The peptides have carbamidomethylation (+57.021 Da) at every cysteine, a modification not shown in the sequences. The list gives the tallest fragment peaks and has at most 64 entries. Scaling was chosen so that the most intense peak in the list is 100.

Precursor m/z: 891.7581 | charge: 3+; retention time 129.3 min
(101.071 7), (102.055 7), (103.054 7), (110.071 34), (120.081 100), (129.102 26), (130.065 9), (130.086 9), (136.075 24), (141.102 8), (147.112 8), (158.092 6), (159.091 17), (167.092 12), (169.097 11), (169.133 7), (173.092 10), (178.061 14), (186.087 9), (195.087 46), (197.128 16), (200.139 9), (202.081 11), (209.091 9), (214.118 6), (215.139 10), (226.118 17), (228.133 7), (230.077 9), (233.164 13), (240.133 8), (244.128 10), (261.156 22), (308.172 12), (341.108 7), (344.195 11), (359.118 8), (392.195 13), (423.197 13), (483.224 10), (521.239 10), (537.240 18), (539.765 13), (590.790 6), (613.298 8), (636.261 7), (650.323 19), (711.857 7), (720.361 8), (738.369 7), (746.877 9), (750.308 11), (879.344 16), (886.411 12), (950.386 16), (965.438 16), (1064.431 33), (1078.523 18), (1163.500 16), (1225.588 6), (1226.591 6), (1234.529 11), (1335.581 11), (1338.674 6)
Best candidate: GHLDNISNNLFLTAVNAENDEMNK [very strong, 99%]
Modified residues: none
Precursor error: +0.9 ppm
Share of listed intensity explained: 79%
Backbone bonds with an ion: 20 of 23
Precursor neutral mass: 2672.252 Da
Stretches of unproven order: G1-H2, S7-N9
Assigned peaks:
mz,ion
102.055,immonium E
110.071,immonium H
120.081,immonium F
129.102,y1-H2O
130.086,y1-NH3
147.112,y1
158.092,int(NA-CO)
167.092,a2
173.092,int(TA)
186.087,int(NA)
195.087,b2
197.128,int(LT-H2O)
200.139,int(NI-CO)
202.081,int(SN)
214.118,int(VN)
215.139,int(LT)
228.133,int(NI)
230.077,int(DN)
244.128,y2-NH3
261.156,y2
308.172,b3
341.108,int(END-H2O)
359.118,int(END)
392.195,y3
423.197,b4
483.224,b9++
521.239,y4
537.240,b5
539.765,b10++
613.298,b11++
636.261,y5
650.323,b6
711.857,b13-NH3++
720.361,b13++
746.877,b14-H2O++
750.308,y6
879.344,y7
950.386,y8
965.438,b9
1064.431,y9
1078.523,b10
1163.500,y10
1225.588,b11
1226.591,b11 isotope
1234.529,y11
1335.581,y12
1338.674,b12

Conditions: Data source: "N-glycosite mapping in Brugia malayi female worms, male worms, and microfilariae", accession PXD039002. The sample is from Brugia malayi. The sample: material: microfilariae; time: microfilariae; treatment: PNGase F deglycosylation in 18O water; extract: total tryptic peptides (no enrichment). Digestion enzyme: trypsin. Acquired on Q Exactive with HCD.